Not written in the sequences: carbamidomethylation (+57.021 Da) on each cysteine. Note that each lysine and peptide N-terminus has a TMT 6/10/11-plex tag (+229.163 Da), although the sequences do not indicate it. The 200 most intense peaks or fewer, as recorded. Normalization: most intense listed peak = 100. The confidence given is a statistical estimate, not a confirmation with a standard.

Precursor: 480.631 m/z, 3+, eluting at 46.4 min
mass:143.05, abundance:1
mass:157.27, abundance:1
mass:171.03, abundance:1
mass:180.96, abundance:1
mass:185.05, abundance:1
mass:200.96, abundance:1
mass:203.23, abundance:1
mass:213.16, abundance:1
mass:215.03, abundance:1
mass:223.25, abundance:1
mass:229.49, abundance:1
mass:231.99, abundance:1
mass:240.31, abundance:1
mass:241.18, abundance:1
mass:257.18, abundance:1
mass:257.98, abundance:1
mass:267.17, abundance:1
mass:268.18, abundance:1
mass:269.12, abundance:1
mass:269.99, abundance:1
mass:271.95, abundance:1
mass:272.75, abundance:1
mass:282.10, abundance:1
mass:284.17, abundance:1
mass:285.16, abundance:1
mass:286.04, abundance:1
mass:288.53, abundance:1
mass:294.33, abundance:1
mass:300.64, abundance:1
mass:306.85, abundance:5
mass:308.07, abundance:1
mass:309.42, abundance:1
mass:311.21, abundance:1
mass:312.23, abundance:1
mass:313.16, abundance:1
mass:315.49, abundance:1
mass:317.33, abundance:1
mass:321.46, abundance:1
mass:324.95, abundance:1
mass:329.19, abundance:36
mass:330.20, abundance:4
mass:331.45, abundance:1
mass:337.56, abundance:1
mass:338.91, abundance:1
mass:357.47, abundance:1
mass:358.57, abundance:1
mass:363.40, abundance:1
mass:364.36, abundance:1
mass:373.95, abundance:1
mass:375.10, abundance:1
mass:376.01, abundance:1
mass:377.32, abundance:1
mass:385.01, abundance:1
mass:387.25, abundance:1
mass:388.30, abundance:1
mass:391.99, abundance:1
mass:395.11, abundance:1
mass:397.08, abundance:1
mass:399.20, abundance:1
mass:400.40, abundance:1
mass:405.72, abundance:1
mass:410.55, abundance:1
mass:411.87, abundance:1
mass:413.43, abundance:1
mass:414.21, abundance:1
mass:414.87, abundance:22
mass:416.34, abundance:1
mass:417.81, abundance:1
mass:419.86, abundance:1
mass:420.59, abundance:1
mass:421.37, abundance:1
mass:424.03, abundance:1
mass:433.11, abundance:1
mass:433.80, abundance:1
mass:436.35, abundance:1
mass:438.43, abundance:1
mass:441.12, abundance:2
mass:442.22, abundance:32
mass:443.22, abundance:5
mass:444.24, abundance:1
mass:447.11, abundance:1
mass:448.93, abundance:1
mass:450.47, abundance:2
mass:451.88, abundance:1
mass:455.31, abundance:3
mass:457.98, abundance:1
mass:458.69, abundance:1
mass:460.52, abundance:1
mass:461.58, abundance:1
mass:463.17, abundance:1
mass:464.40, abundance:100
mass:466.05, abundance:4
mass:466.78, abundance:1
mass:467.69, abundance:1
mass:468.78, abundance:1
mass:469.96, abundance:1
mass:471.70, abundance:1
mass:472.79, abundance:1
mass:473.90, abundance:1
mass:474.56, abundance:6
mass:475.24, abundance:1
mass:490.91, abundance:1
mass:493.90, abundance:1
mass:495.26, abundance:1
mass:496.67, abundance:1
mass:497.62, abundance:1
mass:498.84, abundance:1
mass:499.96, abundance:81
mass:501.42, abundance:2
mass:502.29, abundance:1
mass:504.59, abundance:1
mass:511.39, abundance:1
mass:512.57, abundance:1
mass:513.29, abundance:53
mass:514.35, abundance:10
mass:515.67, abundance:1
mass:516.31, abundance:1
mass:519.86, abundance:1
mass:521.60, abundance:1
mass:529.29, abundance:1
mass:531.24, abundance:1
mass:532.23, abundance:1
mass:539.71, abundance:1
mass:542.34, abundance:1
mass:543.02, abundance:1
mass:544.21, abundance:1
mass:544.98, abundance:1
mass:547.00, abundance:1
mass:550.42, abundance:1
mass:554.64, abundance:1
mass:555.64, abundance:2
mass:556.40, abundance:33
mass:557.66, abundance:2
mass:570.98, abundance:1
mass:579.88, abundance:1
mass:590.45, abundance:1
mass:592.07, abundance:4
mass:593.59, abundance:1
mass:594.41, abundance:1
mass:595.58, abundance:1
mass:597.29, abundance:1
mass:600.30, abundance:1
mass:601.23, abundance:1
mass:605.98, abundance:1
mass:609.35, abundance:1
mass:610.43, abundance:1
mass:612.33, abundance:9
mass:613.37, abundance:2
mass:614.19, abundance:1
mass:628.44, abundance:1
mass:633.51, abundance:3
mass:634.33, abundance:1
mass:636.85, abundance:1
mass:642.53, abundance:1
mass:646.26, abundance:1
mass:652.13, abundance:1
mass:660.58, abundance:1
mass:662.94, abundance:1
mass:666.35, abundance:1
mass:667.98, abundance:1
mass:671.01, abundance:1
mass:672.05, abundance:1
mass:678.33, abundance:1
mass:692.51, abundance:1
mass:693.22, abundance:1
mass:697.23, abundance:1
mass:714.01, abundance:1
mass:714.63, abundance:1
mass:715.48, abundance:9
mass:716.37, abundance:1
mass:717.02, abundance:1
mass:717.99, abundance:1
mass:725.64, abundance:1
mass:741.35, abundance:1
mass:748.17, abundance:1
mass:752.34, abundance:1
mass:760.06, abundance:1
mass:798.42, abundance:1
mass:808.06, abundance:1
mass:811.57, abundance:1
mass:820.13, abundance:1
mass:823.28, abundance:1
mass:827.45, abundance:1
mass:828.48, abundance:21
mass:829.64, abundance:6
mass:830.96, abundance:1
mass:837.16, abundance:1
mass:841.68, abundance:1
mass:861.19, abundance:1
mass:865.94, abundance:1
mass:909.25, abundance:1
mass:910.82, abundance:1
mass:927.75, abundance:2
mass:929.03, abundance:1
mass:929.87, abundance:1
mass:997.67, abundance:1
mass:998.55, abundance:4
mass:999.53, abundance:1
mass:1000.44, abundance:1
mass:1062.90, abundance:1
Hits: {"TLGVDLVALAT[-18.0106]R": "90%"}
Elemental formula: C62[13C]4H115N16[15N]O18 | Matched intensity: 87% | Bond coverage: 7 of 11 | Protein: Multifunctional protein CAD (CAD, P27708) | Precursor neutral mass: 1438.871 Da
Peak annotations:
464.40 → b7++
499.96 → b8++
513.29 → y5
329.19 → y3
556.40 → b9++
442.22 → y4
414.87 → b6++
828.48 → b6
514.35 → y5 13C
715.48 → b5
612.33 → y6
474.56 → parent-H2O+++
829.64 → b6 13C
443.22 → y4 13C
306.85 → y6++
998.55 → b8
592.07 → b10++
633.51 → b11++
455.31 → b7-H2O++
613.37 → y6 13C
716.37 → b5 13C
999.53 → b8 13C

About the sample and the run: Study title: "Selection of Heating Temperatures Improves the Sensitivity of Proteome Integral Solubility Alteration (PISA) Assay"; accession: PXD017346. The analysed material came from Homo sapiens. Recorded for this sample: material: cell line lysate. The proteins had been digested by trypsin. For these measurements the instrument was Orbitrap Fusion and fragmentation was done by CID. Fragment m/z values are accurate only to about 0.5.